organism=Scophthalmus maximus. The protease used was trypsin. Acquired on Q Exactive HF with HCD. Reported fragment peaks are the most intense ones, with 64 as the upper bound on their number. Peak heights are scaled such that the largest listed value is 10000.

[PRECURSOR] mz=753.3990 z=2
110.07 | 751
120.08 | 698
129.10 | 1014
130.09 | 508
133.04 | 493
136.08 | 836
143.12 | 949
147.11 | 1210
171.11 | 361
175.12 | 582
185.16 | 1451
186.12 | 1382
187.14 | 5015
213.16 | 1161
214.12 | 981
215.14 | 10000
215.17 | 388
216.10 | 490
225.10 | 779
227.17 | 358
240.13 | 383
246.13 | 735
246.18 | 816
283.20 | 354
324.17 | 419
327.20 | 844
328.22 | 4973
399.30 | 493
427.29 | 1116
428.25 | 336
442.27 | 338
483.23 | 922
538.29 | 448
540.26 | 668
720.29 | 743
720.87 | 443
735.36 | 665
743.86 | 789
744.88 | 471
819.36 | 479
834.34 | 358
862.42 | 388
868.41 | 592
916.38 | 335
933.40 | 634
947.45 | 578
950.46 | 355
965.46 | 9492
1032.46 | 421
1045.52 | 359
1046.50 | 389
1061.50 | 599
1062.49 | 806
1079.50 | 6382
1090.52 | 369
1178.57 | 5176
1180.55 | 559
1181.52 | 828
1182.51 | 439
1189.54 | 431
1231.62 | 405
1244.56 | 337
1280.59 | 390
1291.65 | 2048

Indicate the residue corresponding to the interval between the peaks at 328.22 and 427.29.
With a residue mass of 99.07, valine (V) matches the gap of 99.07.

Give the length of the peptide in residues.
The peptide is 13 residues long.

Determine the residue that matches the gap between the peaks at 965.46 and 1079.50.
The spacing comes out at 114.04. That corresponds to asparagine (N), residue mass 114.04.

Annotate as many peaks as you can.
147.11 = y1; 246.18 = y2; 538.29 = y4; 868.41 = y7; 965.46 = y8; 483.23 = y8 2+; 1079.50 = y9; 540.26 = y9 2+; 1178.57 = y10; 1291.65 = y11; 215.14 = b2; 328.22 = b3; 427.29 = b4; 129.10 = y1-H2O; 130.09 = y1-NH3; 735.36 = y6-H2O; 947.45 = y8-H2O; 187.14 = a2; 399.30 = a4; 744.88 = parent-NH3 2+; 185.16 = int IV-CO; 186.12 = int VN-CO; 213.16 = int IV; 214.12 = int VN; 216.10 = int NT; 227.17 = int LI; 327.20 = int IVN; 136.08 = imm Y

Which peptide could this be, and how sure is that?
TLIVNPDNTYEVK
Reliability: 99%